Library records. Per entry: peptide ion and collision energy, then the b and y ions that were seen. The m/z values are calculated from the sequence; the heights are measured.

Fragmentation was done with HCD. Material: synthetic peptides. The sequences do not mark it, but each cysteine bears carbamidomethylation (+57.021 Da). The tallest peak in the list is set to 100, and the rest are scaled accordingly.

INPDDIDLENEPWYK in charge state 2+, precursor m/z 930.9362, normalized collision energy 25
147.113 2 y1
228.134 10 b2
310.176 3 y2
325.187 1 b3
440.214 1 b4
496.255 1 y3
555.241 3 b5
593.308 12 y4
668.325 4 b6
722.351 2 y5
783.352 2 b7
817.373 100 y13++
836.394 6 y6
874.394 7 y14++
896.436 1 b8
965.436 6 y7
1025.479 1 b9
1078.520 5 y8
1139.521 1 b10
1193.547 12 y9
1268.564 2 b11
1306.631 3 y10
1421.658 2 y11
1536.685 1 y12
1633.738 5 y13

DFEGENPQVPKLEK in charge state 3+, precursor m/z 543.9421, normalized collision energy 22
147.113 2 y1
263.103 36 b2
276.155 1 y2
307.697 1 y5++
357.231 1 y6++
389.239 1 y3
392.145 9 b3
421.261 1 y7++
449.167 1 b4
469.787 11 y8++
526.809 12 y9++
578.209 1 b5
591.330 5 y10++
614.387 7 y5
619.841 79 y11++
684.362 100 y12++
692.252 1 b6
713.456 1 y6
742.357 1 b13++
757.896 1 y13++
841.514 1 y7
938.567 3 y8

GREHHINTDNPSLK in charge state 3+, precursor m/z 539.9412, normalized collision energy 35
147.113 41 y1
260.197 16 y2
309.149 84 b5++
343.172 11 b3
347.229 4 y3
365.691 31 b6++
422.712 23 b7++
444.282 22 y4
473.236 7 b8++
480.231 80 b4
530.750 27 b9++
558.325 17 y5
569.796 13 y10++
587.771 100 b10++
617.290 58 b5
636.297 13 b11++
638.326 7 y11++
673.352 6 y6
679.813 25 b12++
730.374 13 b6
736.355 7 b13++
774.399 18 y7
844.417 4 b7
888.442 65 y8
1001.526 19 y9
1060.492 5 b9
1174.535 6 b10

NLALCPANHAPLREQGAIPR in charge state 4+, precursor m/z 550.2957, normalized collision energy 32
175.119 3 y1
228.134 21 b2
272.172 2 y2
299.171 8 b3
448.921 3 y12+++
463.762 1 y8++
486.936 1 y13+++
510.615 4 y14+++
542.966 59 y15+++
568.830 30 y10++
596.309 44 y16+++
604.349 20 y11++
634.004 10 y17+++
657.683 25 y18+++
672.878 14 y12++
695.378 5 y19+++
729.900 21 y13++
765.418 14 y14++
770.416 1 y7
813.945 100 y15++
893.960 16 y16++

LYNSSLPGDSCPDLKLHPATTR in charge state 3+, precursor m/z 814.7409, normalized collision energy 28
277.155 5 b2
391.198 5 b3
545.304 10 y5
682.363 5 y6
748.388 7 y13++
805.901 17 y14++
834.412 6 y15++
882.939 100 y16++
939.481 11 y17++
982.997 8 y18++
1026.513 10 y19++
1036.626 5 y9
1083.534 13 y20++
1084.028 11 b20++
1248.706 7 y11

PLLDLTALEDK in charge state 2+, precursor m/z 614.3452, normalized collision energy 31
147.113 14 y1
211.144 97 b2
262.140 18 y2
324.228 21 b3
391.182 8 y3
439.255 31 b4
504.266 12 y4
552.339 5 b5
575.304 15 y5
653.387 2 b6
676.351 25 y6
724.424 5 b7
789.435 23 y7
837.508 4 b8
904.462 50 y8
966.551 2 b9
1017.546 100 y9
1130.630 29 y10

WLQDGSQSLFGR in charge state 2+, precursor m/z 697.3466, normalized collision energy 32
175.119 11 y1
232.140 19 y2
300.171 28 b2
379.209 23 y3
428.229 6 b3
492.293 11 y4
543.256 2 b4
547.765 4 y10++
579.325 27 y5
604.307 4 y11++
707.383 17 y6
794.416 15 y7
851.437 60 y8
966.464 73 y9
1015.484 1 b9
1094.522 100 y10
1207.607 24 y11

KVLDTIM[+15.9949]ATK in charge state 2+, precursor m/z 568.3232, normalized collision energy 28
147.113 11 y1
228.171 14 b2
248.160 6 y2
319.198 6 y3
341.255 5 b3
409.228 3 b7++
456.282 8 b4
466.233 6 y4
495.270 2 b9++
579.317 3 y5
670.413 4 b6
680.365 21 y6
795.392 35 y7
817.449 4 b7
888.486 5 b8
908.476 100 y8
989.534 7 b9
1007.544 44 y9